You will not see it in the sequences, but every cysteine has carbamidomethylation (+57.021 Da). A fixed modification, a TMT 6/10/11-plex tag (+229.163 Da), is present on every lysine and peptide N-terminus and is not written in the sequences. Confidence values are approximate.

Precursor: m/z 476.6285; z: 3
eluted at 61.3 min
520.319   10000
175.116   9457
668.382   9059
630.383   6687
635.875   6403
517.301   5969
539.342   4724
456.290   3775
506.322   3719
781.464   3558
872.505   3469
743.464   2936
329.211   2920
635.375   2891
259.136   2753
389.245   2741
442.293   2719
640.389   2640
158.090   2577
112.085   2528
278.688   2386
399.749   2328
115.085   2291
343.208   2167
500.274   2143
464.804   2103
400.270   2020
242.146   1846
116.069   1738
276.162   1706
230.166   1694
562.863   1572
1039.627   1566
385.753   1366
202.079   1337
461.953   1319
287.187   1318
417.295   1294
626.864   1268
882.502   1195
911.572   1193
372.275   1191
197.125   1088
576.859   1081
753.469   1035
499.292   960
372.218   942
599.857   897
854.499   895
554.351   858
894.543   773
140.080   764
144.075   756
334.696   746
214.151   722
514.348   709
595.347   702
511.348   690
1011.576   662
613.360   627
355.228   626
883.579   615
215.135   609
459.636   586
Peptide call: GLREILQITR
P(correct): 99%
Modified residues: only the fixed ones | Chemical formula: C60[13C]4H115N18[15N]O17 | Calculated mass: 1426.8823 Da | Precursor error: -13.0 ppm | Matched intensity: 70% | Bonds covered: 9 of 9 | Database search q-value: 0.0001 | Protein match: FGFR1 oncogene partner 2 homolog (Fgfr1op2, Q9CRA9) | Residues: 213-222 | Taxon: Mus musculus
Fragment assignments: 175.116: y1, 276.162: y2, 389.245: y3, 517.301: y4, 630.383: y5, 743.464: y6, 872.505: y7, 287.187: b1, 400.270: b2, 278.688: b3(2+), 343.208: b4(2+), 399.749: b5(2+), 911.572: b6, 456.290: b6(2+), 1039.627: b7, 520.319: b7(2+), 576.859: b8(2+), 158.090: y1-NH3, 259.136: y2-NH3, 372.218: y3-NH3, 499.292: y4-H2O, 500.274: y4-NH3, 613.360: y5-NH3, 854.499: y7-H2O, 1011.576: y8-NH3, 539.342: b3-NH3, 668.382: b4-NH3, 334.696: b4-NH3(2+), 781.464: b5-NH3, 894.543: b6-NH3, 372.275: a2, 883.579: a6, 197.125: internal IT-H2O, 214.151: internal LQ-CO, 215.135: internal IT, 242.146: internal LQ, 355.228: internal ILQ, 112.085: immonium R-NH3, 230.166: intact tag

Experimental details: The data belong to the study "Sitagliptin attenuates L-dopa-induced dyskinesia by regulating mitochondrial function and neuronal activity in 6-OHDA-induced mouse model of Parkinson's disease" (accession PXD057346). This sample is of Mus musculus origin. The proteins had been digested by trypsin. Instrument and fragmentation method: Orbitrap Exploris 240, HCD.